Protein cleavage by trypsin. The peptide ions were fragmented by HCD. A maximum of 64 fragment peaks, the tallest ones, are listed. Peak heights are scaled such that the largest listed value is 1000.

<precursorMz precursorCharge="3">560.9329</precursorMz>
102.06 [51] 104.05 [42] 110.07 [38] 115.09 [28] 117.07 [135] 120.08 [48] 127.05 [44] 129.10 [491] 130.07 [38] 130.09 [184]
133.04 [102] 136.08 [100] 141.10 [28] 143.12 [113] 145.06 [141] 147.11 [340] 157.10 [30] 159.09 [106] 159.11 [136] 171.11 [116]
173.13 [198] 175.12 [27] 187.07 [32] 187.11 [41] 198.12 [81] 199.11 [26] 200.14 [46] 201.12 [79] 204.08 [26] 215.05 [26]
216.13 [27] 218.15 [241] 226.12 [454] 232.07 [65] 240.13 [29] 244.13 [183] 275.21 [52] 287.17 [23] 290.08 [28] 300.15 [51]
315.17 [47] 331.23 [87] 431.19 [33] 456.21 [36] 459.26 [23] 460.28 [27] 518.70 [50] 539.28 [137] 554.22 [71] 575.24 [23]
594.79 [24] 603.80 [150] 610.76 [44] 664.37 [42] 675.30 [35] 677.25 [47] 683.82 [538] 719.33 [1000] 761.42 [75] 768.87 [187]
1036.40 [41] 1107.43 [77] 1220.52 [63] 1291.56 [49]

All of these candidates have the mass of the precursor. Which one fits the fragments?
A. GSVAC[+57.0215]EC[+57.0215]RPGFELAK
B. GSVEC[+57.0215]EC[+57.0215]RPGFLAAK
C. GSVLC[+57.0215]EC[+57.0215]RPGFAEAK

Choice A, GSVAC[+57.0215]EC[+57.0215]RPGFELAK.

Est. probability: 99%
Matched peaks: 102.06 imm(E), 117.07 a2, 120.08 imm(F), 127.05 b2-H2O, 129.10 y1-H2O, 130.09 y1-NH3, 133.04 imm(C(cam)), 143.12 VA-CO internal, 145.06 b2, 147.11 y1, 159.11 SV-CO internal, 171.11 VA internal, 187.11 SV internal, 200.14 y2-H2O, 201.12 y2-NH3, 204.08 AC[+57.0215]-CO internal, 216.13 a3, 218.15 y2, 226.12 b3-H2O, 232.07 AC[+57.0215] internal, 244.13 b3, 287.17 a4, 290.08 C[+57.0215]E internal, 315.17 b4, 331.23 y3, 431.19 PGFE internal, 459.26 y8²⁺, 460.28 y4, 539.28 y9²⁺, 594.79 y10-H2O²⁺, 603.80 y10²⁺, 664.37 y6, 675.30 y11-NH3²⁺, 683.82 y11²⁺, 719.33 y12²⁺, 761.42 y7, 768.87 y13²⁺